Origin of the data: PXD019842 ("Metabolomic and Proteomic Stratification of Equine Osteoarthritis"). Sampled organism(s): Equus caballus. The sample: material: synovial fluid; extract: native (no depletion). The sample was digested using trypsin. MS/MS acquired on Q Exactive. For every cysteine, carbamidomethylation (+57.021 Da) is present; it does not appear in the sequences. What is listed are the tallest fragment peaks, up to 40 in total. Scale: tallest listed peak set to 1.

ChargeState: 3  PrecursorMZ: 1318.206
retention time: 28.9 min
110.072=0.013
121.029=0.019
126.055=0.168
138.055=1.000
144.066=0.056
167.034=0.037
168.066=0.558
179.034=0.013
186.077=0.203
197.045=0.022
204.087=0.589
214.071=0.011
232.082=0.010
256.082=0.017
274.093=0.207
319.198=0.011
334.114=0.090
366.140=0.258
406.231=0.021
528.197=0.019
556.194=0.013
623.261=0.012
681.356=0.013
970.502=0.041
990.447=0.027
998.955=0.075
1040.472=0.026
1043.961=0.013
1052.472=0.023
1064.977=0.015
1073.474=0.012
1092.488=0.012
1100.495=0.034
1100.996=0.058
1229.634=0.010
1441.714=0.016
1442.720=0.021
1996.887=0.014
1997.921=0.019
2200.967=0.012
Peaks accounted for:
- 319.198: y3 +ATK
- 406.231: y4 +S
- 681.356: y6 +FQ
- 1229.634: y10
- 1441.714: y12 +PD
- 556.194: b5
- 138.055: HexNAc fragment oxonium
- 144.066: HexNAc fragment oxonium
- 168.066: HexNAc-2H2O oxonium
- 186.077: HexNAc-H2O oxonium
- 204.087: HexNAc oxonium
- 366.140: HexHexNAc oxonium
- 528.197: Hex2HexNAc oxonium
- 998.955: Y0²⁺
- 1100.495: Y1²⁺
- 1996.887: Y0
- 110.072: immonium H
- 1100.996: Y1²⁺ 13C
- 1442.720: y12 13C
Sequence: NGSHCPDKFCLFQSATK with an N-glycan of about 1956 Da, composition not settled
Conf.: 0.90